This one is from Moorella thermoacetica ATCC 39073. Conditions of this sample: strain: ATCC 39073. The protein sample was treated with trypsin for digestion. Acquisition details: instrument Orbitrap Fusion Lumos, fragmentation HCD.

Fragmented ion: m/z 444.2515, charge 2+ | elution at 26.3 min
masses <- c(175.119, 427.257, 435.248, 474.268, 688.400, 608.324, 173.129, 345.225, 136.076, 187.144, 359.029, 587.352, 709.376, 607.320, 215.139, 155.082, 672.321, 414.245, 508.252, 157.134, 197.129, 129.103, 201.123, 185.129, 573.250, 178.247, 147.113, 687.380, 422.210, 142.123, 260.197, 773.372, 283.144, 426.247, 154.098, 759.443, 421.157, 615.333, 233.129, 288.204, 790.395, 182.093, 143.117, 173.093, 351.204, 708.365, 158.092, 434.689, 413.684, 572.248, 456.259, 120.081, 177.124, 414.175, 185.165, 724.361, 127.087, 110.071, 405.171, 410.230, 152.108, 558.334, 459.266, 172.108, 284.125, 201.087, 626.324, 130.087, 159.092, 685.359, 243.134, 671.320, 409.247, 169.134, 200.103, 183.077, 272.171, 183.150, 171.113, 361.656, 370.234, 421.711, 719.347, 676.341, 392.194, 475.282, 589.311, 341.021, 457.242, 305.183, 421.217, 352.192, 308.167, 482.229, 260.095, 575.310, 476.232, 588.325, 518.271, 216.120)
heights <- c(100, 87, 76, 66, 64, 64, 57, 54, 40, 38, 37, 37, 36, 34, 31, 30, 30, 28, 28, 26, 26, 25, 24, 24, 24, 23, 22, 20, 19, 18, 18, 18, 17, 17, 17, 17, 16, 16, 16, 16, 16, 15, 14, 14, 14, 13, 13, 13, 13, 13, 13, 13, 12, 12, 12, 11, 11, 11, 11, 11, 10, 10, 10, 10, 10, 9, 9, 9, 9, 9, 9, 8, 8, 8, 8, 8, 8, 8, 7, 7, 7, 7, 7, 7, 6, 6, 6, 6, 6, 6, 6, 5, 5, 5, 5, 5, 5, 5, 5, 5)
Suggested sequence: QATLEGIR, 99%
Mods: none
Elemental formula: C37H66N12O13
Monoisotopic mass: 886.4872 Da
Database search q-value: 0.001
Observed mass: 886.488 Da
Specificity: one end was not made by the enzyme
Peak annotations: 175.12 (y1 +R), 288.20 (y2 +I), 345.23 (y3 +G), 474.27 (y4 +E), 587.35 (y5 +L), 688.40 (y6 +T), 759.44 (y7 +A), 200.10 (b2 +QA), 158.09 (y1-17), 456.26 (y4-18), 457.24 (y4-17), 182.09 (b2-18), 183.08 (b2-17), 283.14 (b3-18), 284.13 (b3-17), 172.11 (a2), 435.25 (precursor-18^2+)